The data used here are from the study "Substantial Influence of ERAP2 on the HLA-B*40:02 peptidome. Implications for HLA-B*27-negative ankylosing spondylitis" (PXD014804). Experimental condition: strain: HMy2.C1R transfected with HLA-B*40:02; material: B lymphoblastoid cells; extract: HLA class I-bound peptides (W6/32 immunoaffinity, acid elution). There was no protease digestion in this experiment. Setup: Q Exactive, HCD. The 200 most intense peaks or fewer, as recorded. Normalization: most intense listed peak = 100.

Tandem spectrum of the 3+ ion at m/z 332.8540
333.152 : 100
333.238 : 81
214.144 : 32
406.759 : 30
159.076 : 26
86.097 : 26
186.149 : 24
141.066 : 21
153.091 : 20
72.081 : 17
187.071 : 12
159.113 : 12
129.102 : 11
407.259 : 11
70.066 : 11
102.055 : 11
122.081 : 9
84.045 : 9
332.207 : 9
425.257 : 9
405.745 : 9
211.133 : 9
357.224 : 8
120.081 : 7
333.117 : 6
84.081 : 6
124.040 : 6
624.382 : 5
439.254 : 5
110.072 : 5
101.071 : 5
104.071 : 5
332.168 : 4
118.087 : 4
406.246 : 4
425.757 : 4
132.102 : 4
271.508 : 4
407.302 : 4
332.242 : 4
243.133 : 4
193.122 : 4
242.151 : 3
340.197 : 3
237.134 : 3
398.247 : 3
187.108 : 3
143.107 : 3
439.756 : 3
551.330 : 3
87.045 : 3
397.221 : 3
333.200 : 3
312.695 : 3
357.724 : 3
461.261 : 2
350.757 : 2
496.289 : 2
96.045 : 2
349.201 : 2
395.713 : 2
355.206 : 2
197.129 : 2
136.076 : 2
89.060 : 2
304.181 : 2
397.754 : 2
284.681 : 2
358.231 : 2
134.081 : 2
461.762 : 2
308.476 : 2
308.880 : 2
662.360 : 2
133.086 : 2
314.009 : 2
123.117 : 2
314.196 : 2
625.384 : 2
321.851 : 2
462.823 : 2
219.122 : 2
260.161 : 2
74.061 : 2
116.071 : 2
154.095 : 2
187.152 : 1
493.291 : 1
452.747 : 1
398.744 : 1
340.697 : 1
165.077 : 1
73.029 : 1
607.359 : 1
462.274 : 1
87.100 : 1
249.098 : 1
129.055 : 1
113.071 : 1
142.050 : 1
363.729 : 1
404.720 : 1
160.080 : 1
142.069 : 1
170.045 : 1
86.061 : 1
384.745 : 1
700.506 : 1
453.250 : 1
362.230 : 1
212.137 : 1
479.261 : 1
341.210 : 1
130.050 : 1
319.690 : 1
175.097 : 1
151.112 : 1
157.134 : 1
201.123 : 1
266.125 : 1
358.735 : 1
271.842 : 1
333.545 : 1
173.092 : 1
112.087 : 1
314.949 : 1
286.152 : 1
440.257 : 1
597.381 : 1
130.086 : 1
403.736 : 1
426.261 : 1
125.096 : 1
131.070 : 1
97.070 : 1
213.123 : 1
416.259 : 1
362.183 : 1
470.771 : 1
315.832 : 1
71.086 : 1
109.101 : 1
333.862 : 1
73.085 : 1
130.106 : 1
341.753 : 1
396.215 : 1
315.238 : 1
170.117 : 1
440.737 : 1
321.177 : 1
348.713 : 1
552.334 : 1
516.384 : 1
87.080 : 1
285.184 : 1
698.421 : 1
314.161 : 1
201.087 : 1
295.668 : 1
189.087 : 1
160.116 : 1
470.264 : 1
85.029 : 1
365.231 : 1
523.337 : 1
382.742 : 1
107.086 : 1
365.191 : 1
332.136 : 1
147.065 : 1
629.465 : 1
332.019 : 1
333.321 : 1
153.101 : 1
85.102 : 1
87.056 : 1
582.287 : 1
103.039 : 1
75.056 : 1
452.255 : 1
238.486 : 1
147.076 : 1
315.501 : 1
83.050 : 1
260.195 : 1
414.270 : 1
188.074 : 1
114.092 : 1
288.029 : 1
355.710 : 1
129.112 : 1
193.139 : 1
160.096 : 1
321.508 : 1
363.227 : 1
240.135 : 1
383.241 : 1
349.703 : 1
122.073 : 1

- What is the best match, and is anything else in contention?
  GESVKVHQL
Confidence in the match: 99%

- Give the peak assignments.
  132.102 y1; 260.161 y2; 397.221 y3; 496.289 y4; 624.382 y5; 312.695 y5^2; 362.230 y6^2; 405.745 y7^2; 470.264 y8^2; 187.071 b2; 114.092 y1-18; 242.151 y2-18; 243.133 y2-17; 479.261 y4-17; 240.135 y4-17^2; 607.359 y5-17; 304.181 y5-17^2; 461.261 y8-18^2; 159.076 a2; 365.191 int(VHQ); 365.231 int(KVH); 414.270 int(SVKV); 493.291 int(KVHQ); 72.081 imm. V; 84.045 imm. E-18; 84.081 imm. K-17; 86.097 imm. L/I; 101.071 imm. Q; 102.055 imm. E; 110.072 imm. H; 73.085 imm. V+i; 160.080 a2+i; 188.074 b2+i; 406.246 y7^2+i; 461.762 y8-18^2+i; 625.384 y5+i

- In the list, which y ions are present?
  y1, y2, y3, y4, y5, y6, y7 and y8.